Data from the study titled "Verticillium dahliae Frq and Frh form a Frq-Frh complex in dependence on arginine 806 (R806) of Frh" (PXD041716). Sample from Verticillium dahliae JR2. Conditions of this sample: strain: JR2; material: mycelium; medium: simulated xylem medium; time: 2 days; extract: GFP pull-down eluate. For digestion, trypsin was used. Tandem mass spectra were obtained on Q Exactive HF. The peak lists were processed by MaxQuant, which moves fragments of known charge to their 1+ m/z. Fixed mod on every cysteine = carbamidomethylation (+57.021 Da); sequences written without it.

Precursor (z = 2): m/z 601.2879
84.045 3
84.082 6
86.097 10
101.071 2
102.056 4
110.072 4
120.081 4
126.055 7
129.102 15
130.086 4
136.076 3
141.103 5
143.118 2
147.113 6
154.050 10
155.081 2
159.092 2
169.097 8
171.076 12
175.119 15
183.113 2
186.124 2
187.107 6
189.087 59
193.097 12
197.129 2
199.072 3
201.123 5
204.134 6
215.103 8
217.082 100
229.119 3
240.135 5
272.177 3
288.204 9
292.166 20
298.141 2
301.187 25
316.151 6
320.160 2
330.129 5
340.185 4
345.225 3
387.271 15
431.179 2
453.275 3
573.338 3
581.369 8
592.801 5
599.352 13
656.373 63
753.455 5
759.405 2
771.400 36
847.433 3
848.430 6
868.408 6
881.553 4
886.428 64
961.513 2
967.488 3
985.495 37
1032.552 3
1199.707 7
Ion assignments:
  175.119 y1 +R
  288.204 y2 +L
  387.271 y3 +V
  599.352 y5 +PD
  656.373 y6 +G
  771.400 y7 +D
  886.428 y8 +D
  985.495 y9 +V
  217.082 b2 +SE
  316.151 b3 +V
  431.179 b4 +D
  967.488 y9-H2O
  199.072 b2-H2O
  298.141 b3-H2O
  189.087 a2
  155.081 GP internal
  187.107 VD-CO internal
  201.123 EV-CO internal
  215.103 VD internal
  229.119 EV internal
  330.129 VDD internal
  84.045 imm E-H2O
  86.097 imm L/I
  102.056 imm E
Matches:
1. SEVDDGPDVLR (confidence 99%)
Mods: none
Elemental formula: C49H80N14O21
Calculated monoisotopic mass: 1200.5622 Da
Precursor mass error: -0.8 ppm
Share of listed intensity explained: 67%
Backbone bonds with an ion: 8 of 10
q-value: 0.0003
Precursor neutral mass: 1200.561 Da